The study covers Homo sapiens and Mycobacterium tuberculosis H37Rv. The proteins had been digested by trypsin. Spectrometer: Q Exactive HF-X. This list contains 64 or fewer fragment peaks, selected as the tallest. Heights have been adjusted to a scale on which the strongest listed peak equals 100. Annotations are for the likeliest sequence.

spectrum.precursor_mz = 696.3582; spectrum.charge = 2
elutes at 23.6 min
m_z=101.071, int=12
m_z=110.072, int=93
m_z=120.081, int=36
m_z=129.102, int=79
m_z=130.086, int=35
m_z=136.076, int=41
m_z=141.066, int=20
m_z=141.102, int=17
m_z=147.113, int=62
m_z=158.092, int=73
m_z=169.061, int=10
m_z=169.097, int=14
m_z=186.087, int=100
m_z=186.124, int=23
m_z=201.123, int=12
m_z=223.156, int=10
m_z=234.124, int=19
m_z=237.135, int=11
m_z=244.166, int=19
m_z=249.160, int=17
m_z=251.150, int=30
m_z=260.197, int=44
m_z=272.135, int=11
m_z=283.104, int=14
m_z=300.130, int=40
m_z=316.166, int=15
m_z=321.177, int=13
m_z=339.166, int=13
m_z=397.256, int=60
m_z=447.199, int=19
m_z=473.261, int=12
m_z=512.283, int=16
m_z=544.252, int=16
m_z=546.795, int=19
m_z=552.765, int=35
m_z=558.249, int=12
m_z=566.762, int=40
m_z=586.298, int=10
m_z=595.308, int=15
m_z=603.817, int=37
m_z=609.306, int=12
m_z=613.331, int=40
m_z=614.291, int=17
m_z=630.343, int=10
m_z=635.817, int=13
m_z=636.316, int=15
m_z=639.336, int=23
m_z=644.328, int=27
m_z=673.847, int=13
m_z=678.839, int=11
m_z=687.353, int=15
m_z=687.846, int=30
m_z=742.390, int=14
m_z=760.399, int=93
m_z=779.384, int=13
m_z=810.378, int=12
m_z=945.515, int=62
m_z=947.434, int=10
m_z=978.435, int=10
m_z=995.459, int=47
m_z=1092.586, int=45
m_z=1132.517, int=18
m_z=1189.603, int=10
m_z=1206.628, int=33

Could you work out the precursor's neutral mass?
1390.702 Da, calculated as (m/z − 1.00728) × 2.

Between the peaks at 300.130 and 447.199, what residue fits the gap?
Delta = 147.069; match: phenylalanine (F) (residue mass 147.068).

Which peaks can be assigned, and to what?
- 147.113: y1
- 260.197: y2
- 397.256: y3
- 512.283: y4
- 613.331: y5
- 760.399: y6
- 945.515: y7
- 473.261: y7^2
- 1092.586: y8
- 546.795: y8^2
- 1206.628: y9
- 603.817: y9^2
- 639.336: y10^2
- 186.087: b2
- 300.130: b3
- 447.199: b4
- 779.384: b6
- 995.459: b8
- 1132.517: b9
- 566.762: b9^2
- 129.102: y1-18
- 130.086: y1-17
- 742.390: y6-18
- 1189.603: y9-17
- 169.061: b2-17
- 283.104: b3-17
- 978.435: b8-17
- 558.249: b9-17^2
- 158.092: a2
- 272.135: a3
- 687.353: precursor-18^2
- 687.846: precursor-17^2
- 223.156: HL-28 internal
- 251.150: HL internal
- 110.072: immonium H
- 120.081: immonium F

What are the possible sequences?
NANFK(+57.02)FTDHLK, probability 0.90

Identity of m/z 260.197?
The ion y2 gives the peak at m/z 260.197; it corresponds to the last 2 residues (LK), charge 1+.

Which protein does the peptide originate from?
Haptoglobin (HP, P00738, Homo sapiens), residues 287 to 297.

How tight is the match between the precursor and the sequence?
The expected m/z is 696.3570, making the error +1.8 ppm.